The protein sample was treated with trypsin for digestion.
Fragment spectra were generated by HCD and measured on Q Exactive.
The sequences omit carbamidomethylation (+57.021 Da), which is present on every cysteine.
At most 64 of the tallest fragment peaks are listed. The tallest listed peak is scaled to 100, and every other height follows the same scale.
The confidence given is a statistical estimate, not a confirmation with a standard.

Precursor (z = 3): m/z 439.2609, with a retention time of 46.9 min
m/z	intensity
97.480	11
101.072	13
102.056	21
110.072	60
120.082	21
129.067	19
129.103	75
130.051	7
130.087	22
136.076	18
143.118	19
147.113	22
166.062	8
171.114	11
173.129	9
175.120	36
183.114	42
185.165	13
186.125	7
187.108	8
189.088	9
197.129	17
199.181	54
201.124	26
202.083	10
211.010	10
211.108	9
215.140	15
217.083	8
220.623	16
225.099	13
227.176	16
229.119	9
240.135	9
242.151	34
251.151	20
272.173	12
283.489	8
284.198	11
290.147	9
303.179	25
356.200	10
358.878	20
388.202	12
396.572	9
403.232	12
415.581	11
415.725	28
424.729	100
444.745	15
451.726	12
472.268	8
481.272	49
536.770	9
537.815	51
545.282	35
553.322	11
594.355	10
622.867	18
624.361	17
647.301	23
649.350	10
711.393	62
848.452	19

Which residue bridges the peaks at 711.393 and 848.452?
Taking the difference yields 137.059, in agreement with histidine (H), residue mass 137.059.

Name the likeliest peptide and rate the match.
- AGILLHSAIHGAR | 99%

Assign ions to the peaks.
101.072 [a2]; 110.072 [H immonium]; 129.067 [b2]; 143.118 [internal GI-CO]; 171.114 [internal GI]; 175.120 [y1]; 199.181 [internal IL-CO]; 220.623 [y4++]; 225.099 [internal HS]; 227.176 [internal IL]; 242.151 [b3]; 251.151 [internal LH]; 284.198 [internal GIL]; 303.179 [y3]; 356.200 [y7++]; 358.878 [y10+++]; 396.572 [y11+++]; 415.581 [y12+++]; 415.725 [y8-H2O++]; 424.729 [y8++]; 472.268 [y9-H2O++]; 481.272 [y9++]; 537.815 [y10++]; 553.322 [y5]; 594.355 [y11++]; 622.867 [y12++]; 624.361 [y6]; 711.393 [y7]; 848.452 [y8]